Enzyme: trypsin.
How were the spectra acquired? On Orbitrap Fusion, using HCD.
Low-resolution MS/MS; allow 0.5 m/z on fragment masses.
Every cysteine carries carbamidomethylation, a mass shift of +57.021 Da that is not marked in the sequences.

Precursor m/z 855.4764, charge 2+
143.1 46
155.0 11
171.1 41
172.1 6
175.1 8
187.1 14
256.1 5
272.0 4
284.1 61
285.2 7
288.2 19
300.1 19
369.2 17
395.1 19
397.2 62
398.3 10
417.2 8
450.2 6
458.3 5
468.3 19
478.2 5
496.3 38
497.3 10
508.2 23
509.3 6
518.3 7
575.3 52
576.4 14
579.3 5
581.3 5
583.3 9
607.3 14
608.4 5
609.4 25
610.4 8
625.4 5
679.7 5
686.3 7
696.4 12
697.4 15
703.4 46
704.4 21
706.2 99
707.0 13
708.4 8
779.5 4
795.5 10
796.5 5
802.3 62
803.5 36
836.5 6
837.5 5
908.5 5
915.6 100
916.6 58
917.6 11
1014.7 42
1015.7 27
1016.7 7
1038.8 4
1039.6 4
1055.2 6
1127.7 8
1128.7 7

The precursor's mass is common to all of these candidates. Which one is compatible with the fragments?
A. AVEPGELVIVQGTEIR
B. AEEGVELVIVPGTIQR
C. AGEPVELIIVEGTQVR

A: AVEPGELVIVQGTEIR. Counting the matched b and y ions gives 20 for A, 2 for B and 6 for C.

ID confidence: 0.99
What each peak is:
143.1 a2+
171.1 b2+
175.1 y1+
288.2 y2+
300.1 b3+
369.2 a4+
397.2 b4+
398.3 b4+ 13C
417.2 y3+
458.3 y8++
518.3 y4+
575.3 y5+
576.4 y5+ 13C
583.3 b6+
686.3 y6-NH3+
696.4 b7+
703.4 y6+
704.4 y6+ 13C
706.2 y13++
795.5 b8+
796.5 b8+ 13C
802.3 y7+
803.5 y7+ 13C
908.5 b9+
915.6 y8+
916.6 y8+ 13C
1014.7 y9+
1015.7 y9+ 13C
1127.7 y10+